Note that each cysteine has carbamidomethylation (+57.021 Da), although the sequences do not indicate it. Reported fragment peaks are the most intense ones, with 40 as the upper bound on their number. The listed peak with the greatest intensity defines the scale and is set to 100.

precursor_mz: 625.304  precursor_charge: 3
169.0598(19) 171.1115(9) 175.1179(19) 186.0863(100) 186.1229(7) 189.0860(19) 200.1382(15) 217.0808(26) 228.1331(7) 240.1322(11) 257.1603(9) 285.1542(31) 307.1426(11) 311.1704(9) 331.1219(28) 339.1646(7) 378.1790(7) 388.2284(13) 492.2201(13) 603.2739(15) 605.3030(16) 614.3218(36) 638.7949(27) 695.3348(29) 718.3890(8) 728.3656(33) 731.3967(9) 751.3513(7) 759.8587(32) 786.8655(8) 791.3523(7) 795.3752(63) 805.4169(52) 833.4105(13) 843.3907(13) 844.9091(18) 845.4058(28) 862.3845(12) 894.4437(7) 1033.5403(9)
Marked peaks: none
Putative peptide: no confident match
Neutral mass: 1872.890 Da

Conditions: Digestion was done with trypsin. Analysis was carried out on Q Exactive.